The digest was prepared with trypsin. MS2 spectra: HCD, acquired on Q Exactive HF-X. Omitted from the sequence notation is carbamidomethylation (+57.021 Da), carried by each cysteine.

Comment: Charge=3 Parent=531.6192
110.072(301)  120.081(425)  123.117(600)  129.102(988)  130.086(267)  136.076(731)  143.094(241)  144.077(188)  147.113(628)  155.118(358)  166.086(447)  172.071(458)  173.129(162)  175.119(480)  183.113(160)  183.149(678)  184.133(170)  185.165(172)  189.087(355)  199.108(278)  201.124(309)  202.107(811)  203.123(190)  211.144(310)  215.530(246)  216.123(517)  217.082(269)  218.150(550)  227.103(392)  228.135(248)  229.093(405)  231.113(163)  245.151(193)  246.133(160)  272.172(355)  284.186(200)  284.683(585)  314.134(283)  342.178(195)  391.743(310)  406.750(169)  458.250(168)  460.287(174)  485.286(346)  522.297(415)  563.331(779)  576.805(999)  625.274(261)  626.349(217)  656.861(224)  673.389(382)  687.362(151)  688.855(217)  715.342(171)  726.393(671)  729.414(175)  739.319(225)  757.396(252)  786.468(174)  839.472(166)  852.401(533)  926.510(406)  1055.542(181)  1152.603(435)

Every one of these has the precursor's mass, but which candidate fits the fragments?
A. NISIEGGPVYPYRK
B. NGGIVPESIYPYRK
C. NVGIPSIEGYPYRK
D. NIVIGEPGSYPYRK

Selected: B, NGGIVPESIYPYRK. For the b and y ions, the match counts are 4 for A, 11 for B, 3 for C and 5 for D.

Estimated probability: 99%
Interpreted peaks: [(147.113, "y1 +K"), (563.331, "y4 +PYR"), (726.393, "y5 +Y"), (839.472, "y6 +I"), (926.510, "y7 +S"), (1055.542, "y8 +E"), (1152.603, "y9 +P"), (576.805, "y9^2"), (172.071, "b2 +NG"), (229.093, "b3 +G"), (342.178, "b4 +I"), (129.102, "y1-18"), (130.086, "y1-17"), (144.077, "a2"), (228.135, "internal GGI"), (314.134, "internal PES"), (136.076, "Imm-Y")]